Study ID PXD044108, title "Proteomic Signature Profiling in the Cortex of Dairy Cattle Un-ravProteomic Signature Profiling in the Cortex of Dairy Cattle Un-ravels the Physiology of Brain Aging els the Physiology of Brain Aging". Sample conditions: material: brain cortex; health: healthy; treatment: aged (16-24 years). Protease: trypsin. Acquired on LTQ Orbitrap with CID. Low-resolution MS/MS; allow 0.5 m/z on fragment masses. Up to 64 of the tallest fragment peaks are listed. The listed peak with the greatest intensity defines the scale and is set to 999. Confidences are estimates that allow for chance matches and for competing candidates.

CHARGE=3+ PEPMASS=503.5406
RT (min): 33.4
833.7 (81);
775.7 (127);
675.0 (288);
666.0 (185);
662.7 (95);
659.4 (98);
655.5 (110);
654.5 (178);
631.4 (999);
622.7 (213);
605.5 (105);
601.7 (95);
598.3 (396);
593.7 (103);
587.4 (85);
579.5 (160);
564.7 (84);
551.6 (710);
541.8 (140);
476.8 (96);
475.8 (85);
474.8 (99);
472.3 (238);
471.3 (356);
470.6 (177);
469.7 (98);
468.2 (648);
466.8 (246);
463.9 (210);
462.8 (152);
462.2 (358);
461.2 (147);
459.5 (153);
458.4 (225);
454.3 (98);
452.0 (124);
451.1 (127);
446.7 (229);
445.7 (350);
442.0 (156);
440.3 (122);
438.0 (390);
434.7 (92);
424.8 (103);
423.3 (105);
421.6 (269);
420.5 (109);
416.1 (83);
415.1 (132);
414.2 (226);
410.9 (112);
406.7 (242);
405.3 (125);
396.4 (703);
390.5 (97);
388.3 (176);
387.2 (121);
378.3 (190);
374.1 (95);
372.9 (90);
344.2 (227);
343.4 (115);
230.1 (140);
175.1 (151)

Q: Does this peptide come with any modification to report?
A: Yes, report carbamidomethylation on C1, carbamidomethylation on C3 and carbamidomethylation on C4.

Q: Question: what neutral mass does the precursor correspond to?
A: 1507.600 Da, obtained as 3 × (m/z − 1.00728).

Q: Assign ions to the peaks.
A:
175.1 → y1 +R
468.2 → y3 +HR
406.7 → y6^2 +MNV
471.3 → y7^2 +E
551.6 → y8^2 +C[Carbamidomethyl]
631.4 → y9^2 +C[Carbamidomethyl]
675.0 → y10^2 +S
445.7 → b10^3

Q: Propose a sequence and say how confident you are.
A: C[Carbamidomethyl]SC[Carbamidomethyl]C[Carbamidomethyl]EMNVHRR (prob. 99%)

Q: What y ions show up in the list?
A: y1, y3, y6, y7, y8, y9 and y10.

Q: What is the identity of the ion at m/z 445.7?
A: m/z 445.7, ion b10^3, the first 10 residues (CSCCEMNVHR), charge 3+.

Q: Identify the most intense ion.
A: At m/z 631.4: y9^2, corresponding to the last 9 residues (CCEMNVHRR), charge 2+.